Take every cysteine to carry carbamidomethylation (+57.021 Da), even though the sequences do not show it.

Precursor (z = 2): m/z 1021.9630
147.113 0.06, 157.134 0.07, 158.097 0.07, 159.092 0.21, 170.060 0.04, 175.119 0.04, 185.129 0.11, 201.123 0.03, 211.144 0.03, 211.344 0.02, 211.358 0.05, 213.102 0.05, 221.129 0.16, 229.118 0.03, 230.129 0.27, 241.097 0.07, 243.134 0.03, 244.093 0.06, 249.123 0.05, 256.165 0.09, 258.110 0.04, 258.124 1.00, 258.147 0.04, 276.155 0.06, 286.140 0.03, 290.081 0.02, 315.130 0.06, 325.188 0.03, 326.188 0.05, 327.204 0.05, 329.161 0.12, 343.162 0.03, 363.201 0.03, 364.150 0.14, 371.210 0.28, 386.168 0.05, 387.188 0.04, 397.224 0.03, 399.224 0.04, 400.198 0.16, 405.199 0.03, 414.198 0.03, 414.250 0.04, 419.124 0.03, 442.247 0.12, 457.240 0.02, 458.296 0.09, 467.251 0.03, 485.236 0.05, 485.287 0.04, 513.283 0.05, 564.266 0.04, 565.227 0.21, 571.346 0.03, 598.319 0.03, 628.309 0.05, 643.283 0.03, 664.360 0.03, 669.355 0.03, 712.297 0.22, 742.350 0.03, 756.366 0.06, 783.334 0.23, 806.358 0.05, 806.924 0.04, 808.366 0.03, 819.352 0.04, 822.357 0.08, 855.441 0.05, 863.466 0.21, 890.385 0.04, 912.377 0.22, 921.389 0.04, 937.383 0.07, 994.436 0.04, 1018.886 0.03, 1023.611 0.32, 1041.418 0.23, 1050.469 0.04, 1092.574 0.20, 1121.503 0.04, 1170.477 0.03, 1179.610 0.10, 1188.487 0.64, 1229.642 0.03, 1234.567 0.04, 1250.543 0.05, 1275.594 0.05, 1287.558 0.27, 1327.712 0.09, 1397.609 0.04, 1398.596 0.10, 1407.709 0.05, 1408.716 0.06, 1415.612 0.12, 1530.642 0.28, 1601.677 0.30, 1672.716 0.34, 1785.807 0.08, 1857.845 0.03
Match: WAIAADQVFEEAFCEEK 0.99
Monoisotopic mass: 2041.9091 Da; Explained intensity: 64%; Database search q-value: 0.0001; Source protein: Poly(3-hydroxyalkanoate) polymerase subunit PhaE (phaE, P73389); Residues the ladder does not order: W1-A2
Peak annotations:
| m/z | ion |
|---|---|
| 147.11 | y1 |
| 157.13 | AI-CO internal |
| 159.09 | immonium W |
| 185.13 | AI internal |
| 230.13 | a2 |
| 244.09 | DQ internal |
| 256.17 | AIA internal |
| 258.11 | AAD internal |
| 258.12 | b2 |
| 258.15 | y2-H2O |
| 276.16 | y2 |
| 290.08 | CE internal |
| 315.13 | ADQ internal |
| 327.20 | AIAA internal |
| 343.16 | DQV internal |
| 371.21 | b3 |
| 386.17 | AADQ internal |
| 387.19 | y3-H2O |
| 405.20 | y3 |
| 414.20 | ADQV internal |
| 414.25 | a4 |
| 419.12 | CEE internal |
| 442.25 | b4 |
| 485.29 | a5 |
| 513.28 | b5 |
| 565.23 | y4 |
| 628.31 | b6 |
| 712.30 | y5 |
| 756.37 | b7 |
| 783.33 | y6 |
| 855.44 | b8 |
| 912.38 | y7 |
| 1041.42 | y8 |
| 1170.48 | y9-H2O |
| 1188.49 | y9 |
| 1287.56 | y10 |
| 1397.61 | y11-H2O |
| 1398.60 | y11-NH3 |
| 1415.61 | y11 |
| 1530.64 | y12 |
| 1601.68 | y13 |
| 1672.72 | y14 |
| 1785.81 | y15 |

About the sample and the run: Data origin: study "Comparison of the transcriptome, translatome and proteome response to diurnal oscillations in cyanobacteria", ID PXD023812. Sample species: Synechocystis sp. PCC 6803 substr. GT-I. Sample conditions: strain: PCC 6803 substrain GT-I; material: cells; medium: BG-11; setting: turbidostat photobioreactor, artificial day-night light regime, 7% CO2. Protease: trypsin. The spectra come from Q Exactive HF, and fragmentation was by HCD.